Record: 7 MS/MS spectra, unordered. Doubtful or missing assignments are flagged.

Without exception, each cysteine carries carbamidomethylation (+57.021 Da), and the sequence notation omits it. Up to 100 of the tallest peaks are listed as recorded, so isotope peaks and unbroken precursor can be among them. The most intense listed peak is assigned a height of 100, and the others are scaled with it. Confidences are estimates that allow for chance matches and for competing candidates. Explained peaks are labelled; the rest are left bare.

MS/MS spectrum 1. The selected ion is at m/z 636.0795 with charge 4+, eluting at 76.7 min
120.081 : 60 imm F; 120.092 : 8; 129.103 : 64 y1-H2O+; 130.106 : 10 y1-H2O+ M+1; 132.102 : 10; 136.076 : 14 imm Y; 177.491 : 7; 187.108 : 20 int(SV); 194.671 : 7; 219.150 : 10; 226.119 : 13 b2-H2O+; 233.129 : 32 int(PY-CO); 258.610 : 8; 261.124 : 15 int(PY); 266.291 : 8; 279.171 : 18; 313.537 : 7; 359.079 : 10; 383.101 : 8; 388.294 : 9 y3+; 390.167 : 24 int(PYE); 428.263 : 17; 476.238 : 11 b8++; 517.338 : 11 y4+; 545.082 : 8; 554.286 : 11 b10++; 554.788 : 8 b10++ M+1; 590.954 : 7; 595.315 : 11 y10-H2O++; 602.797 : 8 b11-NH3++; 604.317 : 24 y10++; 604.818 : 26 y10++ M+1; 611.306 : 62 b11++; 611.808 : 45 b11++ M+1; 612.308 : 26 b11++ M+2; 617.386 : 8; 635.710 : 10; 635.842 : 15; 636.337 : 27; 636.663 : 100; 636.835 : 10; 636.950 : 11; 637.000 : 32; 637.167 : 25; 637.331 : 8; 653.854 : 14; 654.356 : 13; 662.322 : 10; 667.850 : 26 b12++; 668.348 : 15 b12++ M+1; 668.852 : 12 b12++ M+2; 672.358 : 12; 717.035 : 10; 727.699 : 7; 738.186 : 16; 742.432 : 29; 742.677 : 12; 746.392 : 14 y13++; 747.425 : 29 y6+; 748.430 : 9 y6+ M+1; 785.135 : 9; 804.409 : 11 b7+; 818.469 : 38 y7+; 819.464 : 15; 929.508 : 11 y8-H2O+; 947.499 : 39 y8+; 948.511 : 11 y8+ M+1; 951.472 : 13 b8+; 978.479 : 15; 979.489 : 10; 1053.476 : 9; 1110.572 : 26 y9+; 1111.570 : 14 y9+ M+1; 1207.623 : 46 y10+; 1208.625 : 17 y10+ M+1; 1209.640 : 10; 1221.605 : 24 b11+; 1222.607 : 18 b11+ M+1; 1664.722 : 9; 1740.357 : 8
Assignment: DKSMRSVFVGNIPYEATEEKLK, 0.98
PTMs: none | Formula: C112H181N29O36S

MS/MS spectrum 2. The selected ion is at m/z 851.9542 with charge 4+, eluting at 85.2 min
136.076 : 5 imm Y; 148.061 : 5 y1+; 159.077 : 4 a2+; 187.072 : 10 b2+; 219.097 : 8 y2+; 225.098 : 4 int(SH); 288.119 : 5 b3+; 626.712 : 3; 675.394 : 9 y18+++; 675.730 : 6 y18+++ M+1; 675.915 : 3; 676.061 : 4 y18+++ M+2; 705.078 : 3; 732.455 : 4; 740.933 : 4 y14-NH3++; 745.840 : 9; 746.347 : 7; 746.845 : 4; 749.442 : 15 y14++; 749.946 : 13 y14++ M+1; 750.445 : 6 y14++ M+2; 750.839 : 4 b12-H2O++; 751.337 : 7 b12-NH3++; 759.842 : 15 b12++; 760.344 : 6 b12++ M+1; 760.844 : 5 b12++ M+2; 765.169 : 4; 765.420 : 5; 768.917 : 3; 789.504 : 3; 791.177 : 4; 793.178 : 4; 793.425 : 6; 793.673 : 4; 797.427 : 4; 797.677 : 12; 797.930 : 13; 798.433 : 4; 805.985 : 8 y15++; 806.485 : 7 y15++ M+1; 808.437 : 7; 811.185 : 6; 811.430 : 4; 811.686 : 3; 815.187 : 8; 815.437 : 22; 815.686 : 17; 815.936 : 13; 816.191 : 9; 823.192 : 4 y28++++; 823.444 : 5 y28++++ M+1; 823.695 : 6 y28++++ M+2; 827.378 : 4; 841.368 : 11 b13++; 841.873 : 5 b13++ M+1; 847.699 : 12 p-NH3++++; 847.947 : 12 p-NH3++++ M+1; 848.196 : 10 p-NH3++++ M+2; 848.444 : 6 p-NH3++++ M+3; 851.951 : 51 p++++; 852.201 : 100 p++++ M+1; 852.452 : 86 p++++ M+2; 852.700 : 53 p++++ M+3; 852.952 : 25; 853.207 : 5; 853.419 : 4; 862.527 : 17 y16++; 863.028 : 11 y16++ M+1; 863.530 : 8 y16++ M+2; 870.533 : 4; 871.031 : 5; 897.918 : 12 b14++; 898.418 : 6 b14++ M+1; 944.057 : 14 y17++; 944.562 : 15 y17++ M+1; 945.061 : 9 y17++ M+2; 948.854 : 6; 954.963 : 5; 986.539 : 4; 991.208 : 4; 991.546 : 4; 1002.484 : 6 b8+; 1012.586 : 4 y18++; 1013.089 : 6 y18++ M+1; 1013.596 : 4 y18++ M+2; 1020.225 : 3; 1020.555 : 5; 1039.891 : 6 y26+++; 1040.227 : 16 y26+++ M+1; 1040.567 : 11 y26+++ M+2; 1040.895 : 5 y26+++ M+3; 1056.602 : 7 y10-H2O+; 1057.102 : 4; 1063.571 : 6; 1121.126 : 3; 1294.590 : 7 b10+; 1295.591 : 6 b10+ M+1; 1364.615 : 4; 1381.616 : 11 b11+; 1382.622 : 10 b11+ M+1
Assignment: DATPFRQWYESHYLLPLGRKKGAKLTEAE, 0.90
PTMs: none | Formula: C156H238N42O44

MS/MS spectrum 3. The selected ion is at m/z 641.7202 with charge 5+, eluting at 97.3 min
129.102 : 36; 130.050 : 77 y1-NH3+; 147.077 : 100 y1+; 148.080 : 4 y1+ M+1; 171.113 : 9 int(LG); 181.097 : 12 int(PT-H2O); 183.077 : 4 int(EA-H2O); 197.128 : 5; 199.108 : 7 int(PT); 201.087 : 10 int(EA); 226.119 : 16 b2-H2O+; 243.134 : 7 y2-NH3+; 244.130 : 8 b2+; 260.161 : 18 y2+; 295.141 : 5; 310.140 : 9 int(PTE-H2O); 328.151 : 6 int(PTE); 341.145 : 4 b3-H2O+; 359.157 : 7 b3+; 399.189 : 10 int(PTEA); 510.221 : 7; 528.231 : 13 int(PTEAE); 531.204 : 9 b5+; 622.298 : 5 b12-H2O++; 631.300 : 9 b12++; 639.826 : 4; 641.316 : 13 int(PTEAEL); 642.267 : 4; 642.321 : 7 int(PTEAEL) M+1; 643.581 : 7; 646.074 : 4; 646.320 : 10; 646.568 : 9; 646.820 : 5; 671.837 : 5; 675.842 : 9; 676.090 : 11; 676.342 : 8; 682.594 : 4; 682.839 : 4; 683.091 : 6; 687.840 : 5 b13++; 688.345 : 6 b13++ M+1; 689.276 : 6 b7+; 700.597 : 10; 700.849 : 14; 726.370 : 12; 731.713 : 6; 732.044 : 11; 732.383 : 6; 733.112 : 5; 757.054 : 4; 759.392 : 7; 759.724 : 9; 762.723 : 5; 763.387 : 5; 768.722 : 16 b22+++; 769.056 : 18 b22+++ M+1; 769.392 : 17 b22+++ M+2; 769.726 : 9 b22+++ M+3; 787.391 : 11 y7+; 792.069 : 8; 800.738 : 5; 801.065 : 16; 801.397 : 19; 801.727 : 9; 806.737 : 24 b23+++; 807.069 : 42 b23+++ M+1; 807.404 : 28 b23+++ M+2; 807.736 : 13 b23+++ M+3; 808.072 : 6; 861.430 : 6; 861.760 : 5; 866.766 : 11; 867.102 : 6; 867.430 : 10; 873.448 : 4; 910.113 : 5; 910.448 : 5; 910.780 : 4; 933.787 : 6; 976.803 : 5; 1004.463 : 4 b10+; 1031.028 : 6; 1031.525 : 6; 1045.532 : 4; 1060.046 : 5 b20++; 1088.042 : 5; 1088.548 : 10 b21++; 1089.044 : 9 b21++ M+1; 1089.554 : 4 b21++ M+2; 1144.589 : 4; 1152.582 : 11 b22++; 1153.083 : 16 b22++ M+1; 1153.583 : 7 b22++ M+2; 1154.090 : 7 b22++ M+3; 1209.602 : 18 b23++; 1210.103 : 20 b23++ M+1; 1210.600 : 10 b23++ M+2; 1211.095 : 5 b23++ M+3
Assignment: DKDGDGTITTKELGTVMRSLGQNPTEAELQ, 0.99
PTMs: none | Formula: C132H222N38O52S

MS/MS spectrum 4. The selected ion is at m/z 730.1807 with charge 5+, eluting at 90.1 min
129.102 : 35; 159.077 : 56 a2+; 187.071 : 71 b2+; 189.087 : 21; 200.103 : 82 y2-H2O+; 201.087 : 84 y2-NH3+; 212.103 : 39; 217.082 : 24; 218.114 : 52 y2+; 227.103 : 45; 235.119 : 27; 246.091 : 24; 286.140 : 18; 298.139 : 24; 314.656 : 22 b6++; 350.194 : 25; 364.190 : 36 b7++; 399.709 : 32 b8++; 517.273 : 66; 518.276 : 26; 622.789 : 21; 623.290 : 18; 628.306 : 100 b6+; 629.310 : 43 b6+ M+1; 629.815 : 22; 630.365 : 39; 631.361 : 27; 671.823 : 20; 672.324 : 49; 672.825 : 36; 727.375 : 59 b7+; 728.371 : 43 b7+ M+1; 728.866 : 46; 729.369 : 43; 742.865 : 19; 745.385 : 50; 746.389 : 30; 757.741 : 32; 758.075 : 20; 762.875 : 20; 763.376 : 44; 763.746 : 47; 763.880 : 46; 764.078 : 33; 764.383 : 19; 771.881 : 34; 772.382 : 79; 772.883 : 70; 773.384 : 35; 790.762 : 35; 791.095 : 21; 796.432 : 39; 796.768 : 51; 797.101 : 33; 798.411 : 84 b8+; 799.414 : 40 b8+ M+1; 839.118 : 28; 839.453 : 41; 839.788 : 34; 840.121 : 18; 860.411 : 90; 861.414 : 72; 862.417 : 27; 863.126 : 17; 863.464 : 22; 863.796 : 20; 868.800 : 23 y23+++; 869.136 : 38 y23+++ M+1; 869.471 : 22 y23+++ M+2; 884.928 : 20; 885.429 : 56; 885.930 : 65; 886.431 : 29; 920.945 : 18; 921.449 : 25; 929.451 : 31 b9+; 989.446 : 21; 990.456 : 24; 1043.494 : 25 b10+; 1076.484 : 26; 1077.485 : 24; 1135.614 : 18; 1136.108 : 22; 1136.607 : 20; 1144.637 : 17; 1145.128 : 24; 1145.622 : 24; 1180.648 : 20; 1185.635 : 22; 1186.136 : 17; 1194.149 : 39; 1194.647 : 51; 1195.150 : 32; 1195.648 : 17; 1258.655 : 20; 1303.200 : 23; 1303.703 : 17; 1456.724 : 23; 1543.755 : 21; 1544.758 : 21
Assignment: DAAKNQVAMNPNNTIFDAKRLIGRKFEDATVQA, 0.90
PTMs: none | Formula: C157H256N48O50S

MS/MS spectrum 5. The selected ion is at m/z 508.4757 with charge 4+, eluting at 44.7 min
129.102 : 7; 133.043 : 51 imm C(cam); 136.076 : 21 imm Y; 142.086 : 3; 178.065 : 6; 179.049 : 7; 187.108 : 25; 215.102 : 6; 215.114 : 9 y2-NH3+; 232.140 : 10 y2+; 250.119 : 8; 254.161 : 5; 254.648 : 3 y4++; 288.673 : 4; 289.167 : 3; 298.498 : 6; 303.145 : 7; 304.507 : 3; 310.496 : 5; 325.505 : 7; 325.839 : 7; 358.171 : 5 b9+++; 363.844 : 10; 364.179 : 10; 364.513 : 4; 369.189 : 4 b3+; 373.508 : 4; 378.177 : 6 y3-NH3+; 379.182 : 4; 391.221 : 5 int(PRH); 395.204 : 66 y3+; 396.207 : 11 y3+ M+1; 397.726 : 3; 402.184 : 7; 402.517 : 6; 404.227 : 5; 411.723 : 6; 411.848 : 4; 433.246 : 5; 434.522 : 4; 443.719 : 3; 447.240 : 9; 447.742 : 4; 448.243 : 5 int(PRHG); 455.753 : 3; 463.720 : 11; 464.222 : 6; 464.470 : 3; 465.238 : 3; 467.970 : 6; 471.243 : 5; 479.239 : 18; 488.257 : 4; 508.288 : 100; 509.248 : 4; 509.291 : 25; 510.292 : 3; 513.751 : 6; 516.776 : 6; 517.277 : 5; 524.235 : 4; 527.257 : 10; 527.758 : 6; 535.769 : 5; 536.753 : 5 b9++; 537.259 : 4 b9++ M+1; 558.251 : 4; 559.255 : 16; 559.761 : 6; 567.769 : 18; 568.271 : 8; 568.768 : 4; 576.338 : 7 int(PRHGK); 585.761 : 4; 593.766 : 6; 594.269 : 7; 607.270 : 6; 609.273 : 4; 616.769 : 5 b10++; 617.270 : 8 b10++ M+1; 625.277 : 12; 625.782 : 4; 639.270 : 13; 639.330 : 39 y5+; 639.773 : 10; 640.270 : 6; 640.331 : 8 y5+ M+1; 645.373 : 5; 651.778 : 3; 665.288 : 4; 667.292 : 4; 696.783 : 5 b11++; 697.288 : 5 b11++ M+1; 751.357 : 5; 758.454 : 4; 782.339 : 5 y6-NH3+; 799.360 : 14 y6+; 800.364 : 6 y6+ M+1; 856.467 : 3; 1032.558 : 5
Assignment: DPRHGKYM(+15.99)ACCMLYRG, 0.90
PTMs: oxidation on M8 | Formula: C84H131N27O24S4

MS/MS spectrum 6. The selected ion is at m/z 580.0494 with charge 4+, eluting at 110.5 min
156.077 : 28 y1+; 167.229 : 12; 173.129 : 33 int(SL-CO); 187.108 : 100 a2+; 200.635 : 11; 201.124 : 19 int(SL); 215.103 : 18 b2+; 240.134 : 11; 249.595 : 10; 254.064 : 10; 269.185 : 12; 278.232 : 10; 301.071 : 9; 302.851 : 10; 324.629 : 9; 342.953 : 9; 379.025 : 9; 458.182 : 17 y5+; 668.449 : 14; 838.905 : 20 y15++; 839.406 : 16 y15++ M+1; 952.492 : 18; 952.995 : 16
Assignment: DVSLLITNRFAQMLEKGGGMH, 0.60

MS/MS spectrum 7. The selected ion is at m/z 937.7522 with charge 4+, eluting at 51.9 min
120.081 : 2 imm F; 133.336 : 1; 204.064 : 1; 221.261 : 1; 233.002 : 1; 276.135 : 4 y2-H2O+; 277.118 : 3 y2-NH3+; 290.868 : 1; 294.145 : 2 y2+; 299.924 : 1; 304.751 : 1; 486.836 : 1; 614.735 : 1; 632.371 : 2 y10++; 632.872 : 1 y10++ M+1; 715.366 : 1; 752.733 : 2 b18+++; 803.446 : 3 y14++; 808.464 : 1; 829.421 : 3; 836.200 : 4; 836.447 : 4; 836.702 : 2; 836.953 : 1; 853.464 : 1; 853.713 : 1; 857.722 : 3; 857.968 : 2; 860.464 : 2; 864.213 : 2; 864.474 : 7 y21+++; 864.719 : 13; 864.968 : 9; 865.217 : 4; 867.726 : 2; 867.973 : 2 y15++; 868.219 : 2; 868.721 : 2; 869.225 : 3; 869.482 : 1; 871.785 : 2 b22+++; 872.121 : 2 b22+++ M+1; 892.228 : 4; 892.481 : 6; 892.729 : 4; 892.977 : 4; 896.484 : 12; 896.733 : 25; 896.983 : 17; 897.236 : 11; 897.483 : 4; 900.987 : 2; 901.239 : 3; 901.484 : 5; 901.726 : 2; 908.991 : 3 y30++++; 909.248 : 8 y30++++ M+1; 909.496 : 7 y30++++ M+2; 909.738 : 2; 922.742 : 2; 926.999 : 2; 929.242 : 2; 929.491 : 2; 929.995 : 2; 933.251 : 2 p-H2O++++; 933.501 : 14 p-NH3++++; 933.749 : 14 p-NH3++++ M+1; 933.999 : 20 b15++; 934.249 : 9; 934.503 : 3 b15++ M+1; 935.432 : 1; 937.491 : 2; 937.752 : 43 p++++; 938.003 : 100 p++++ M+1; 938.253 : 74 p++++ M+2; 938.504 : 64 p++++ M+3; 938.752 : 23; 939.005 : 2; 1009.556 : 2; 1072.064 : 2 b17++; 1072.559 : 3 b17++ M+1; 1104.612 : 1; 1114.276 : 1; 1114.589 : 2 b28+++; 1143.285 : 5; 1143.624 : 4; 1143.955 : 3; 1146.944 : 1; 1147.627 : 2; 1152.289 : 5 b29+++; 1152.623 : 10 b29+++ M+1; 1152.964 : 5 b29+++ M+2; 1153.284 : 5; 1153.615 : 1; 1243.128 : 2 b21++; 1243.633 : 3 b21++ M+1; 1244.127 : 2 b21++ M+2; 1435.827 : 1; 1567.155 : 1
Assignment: DCKVRSQVALKRCKHFELGGDKKRKGQMIQF, 0.90
PTMs: only the fixed ones | Formula: C161H271N53O44S3

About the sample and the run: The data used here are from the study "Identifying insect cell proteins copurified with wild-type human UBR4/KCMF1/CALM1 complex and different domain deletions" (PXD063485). The sample was obtained from Trichoplusia ni. Experimental condition: strain: High Five cells; material: purified recombinant human UBR4/KCMF1/CALM1 complex with copurified insect proteins; extract: HisTrap affinity and size-exclusion purification. Protein digestion was performed with Asp-N. MS/MS on Orbitrap Exploris 480, fragmentation by HCD.